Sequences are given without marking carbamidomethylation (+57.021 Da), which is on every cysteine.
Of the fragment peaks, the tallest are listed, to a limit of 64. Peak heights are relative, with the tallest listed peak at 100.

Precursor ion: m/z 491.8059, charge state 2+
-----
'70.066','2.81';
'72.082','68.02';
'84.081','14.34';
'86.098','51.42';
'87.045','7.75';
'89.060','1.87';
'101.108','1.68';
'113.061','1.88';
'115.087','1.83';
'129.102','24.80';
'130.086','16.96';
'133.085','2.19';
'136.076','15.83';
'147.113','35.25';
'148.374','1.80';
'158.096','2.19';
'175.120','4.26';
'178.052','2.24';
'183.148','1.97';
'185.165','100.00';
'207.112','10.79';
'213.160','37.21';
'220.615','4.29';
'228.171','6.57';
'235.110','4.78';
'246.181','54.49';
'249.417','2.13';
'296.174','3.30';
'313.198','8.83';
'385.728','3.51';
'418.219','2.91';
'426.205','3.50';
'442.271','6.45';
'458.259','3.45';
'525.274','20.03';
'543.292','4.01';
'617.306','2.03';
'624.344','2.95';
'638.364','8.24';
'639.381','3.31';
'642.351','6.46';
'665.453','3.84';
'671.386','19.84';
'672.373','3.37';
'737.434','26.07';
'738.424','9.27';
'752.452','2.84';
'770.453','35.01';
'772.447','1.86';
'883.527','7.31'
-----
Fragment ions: 147.113 = y1 +K; 246.181 = y2 +V; 458.259 = y4 +PD; 671.386 = y6 +GR; 770.453 = y7 +V; 385.728 = y7^2+; 883.527 = y8 +L; 442.271 = y8^2+; 213.160 = b2 +VL; 737.434 = b7; 129.102 = y1-H2O; 130.086 = y1-NH3; 228.171 = y2-H2O; 752.452 = y7-H2O; 185.165 = a2; 313.198 = VGR internal; 70.066 = imm(P); 72.082 = imm(V); 84.081 = imm(K-NH3); 86.098 = imm(L/I); 101.108 = imm(K)
Top candidate: VLVGRPDVK (0.99)
Modified residues: none
Elemental formula: C44H79N13O12
Calculated mass: 981.5971 Da
Precursor mass error: +0.1 ppm
Cleavages seen: 6 of 8
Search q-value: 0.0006
Protein match: ATP-dependent zinc metalloprotease FtsH (ftsH, O69076)
Residues whose order the peaks leave open: G4-R5, P6-D7

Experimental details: The sample comes from Streptococcus pneumoniae TIGR4. Sample details: strain: TIGR4; material: purified 70S ribosome; extract: in-gel trypsin digest, three gel slices. Proteolysis: trypsin. Mass spectrometer used: Q Exactive HF.